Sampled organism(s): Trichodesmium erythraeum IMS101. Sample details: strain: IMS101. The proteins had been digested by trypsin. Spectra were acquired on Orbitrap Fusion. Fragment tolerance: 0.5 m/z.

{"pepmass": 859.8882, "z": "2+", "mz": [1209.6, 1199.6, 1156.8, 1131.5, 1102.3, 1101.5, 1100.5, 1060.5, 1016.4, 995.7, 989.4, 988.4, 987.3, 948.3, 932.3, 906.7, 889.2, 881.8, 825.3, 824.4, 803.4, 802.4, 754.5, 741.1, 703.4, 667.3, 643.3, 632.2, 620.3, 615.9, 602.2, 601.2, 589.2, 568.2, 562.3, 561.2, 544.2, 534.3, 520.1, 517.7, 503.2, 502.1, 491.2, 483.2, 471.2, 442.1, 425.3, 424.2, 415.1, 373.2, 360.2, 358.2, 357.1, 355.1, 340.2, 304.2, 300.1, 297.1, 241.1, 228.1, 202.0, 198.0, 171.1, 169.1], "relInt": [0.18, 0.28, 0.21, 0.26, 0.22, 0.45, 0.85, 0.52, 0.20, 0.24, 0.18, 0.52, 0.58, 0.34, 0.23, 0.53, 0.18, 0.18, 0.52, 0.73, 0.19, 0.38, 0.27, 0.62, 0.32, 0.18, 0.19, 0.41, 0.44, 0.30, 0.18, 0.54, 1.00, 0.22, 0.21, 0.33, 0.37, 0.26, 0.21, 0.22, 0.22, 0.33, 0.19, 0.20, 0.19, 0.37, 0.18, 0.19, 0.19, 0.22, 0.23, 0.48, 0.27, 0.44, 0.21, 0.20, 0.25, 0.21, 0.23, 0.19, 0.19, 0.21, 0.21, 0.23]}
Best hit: EDQM(ox)VLYGFGTSAER
Match probability: 0.99
Modified residues: oxidation on M4
Elemental formula: C73H111N19O27S
Precursor mass error: +0.1 ppm
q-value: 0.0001
Protein: DNA recombination protein, RuvA (Tery_0165, Q11A15)
Species: Trichodesmium erythraeum
Measured neutral mass: 1717.762 Da
Ions assigned: 304.2 is y2, 620.3 is y6, 824.4 is y8, 987.3 is y9, 1100.5 is y10, 1199.6 is y11, 373.2 is b3, 520.1 is b4, 358.2 is y3-NH3, 355.1 is b3-H2O, 502.1 is b4-H2O, 601.2 is b5-H2O, 1101.5 is y10 13C